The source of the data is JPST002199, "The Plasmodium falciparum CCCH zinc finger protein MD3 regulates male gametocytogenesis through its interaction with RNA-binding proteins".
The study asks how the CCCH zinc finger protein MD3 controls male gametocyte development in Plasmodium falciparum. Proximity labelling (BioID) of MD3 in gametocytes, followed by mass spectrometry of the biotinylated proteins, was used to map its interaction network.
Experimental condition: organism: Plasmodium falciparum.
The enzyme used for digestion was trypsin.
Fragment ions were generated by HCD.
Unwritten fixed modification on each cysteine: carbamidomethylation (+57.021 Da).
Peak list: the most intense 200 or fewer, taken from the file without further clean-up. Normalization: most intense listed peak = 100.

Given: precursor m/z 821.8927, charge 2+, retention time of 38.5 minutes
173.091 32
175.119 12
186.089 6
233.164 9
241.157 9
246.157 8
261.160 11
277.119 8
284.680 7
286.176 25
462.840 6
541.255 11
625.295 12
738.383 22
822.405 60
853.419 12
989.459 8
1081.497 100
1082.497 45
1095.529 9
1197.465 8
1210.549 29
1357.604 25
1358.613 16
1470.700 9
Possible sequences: {"TALFEPMDISYAER": "99%"}
Chemical formula: C73H111N17O24S | Calculated mass: 1641.7709 Da | Precursor error: -0.0 ppm | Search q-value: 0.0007 | Precursor neutral mass: 1641.771 Da
Ion assignments: y(1) +R at 175.12, y(5) at 625.30, y(6) +I at 738.38, y(7) +D at 853.42, y(9) +PM at 1081.50, y(9)^2+ at 541.26, y(10) +E at 1210.55, y(11) +F at 1357.60, y(12) +L at 1470.70, b(2) +TA at 173.09, b(3) +L at 286.18, internal LF-CO at 233.16, internal LF at 261.16, internal FE at 277.12, y(9) 13C at 1082.50, y(11) 13C at 1358.61